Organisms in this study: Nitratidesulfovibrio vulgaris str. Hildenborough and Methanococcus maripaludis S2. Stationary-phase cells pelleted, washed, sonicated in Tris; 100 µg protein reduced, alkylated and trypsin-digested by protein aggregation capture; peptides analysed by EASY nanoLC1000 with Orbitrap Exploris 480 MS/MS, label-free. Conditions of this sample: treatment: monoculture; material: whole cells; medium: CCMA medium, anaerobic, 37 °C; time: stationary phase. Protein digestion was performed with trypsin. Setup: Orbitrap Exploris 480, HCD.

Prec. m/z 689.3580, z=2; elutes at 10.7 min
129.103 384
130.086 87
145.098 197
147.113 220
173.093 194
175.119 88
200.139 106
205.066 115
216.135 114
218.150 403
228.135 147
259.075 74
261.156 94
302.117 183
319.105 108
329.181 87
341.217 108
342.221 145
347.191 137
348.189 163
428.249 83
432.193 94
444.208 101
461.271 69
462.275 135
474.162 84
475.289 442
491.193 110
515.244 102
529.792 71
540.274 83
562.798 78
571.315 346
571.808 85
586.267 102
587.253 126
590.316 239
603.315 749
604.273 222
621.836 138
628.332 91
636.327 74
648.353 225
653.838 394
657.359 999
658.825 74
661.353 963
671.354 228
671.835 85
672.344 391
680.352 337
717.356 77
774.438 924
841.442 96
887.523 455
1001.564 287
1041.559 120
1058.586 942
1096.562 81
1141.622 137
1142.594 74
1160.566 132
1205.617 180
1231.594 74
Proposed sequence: ATM[+15.9949]GNLIADKEAK (prob. 0.99)
PTMs: oxidation on M3; Elemental formula: C57H100N16O21S; Calculated mass: 1376.6970 Da; Error: +3.3 ppm; Explained intensity: 82%; Bonds covered: 12 of 12; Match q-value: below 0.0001; Species: Methanococcus maripaludis; Neutral mass: 1376.701 Da
Peak annotations:
129.10	y1-H2O
130.09	y1-NH3
145.10	a2
147.11	y1
173.09	b2
200.14	y2-H2O
205.07	internal-M[+15.9949]G
218.15	y2
228.14	internal-NL
302.12	b3-H2O
319.11	internal-M[+15.9949]GN
329.18	y3-H2O
341.22	internal-NLI
347.19	y3
428.25	internal-IADK
432.19	internal-M[+15.9949]GNL
444.21	internal-ADKE
474.16	b5-NH3
475.29	y4
491.19	b5
529.79	y10²⁺
571.32	y11-CH4SO²⁺
586.27	b6-H2O
587.25	b6-NH3
590.32	y5
603.32	y11²⁺
604.27	b6
621.84	y12-CH4SO²⁺
653.84	y12²⁺
657.36	precursor-CH4SO²⁺
661.35	y6
680.35	precursor-H2O²⁺
717.36	b7
774.44	y7
887.52	y8
1001.56	y9
1041.56	y10-NH3
1058.59	y10
1096.56	b11-CH4SO
1141.62	y11-CH4SO
1160.57	b11
1205.62	y11
1231.59	b12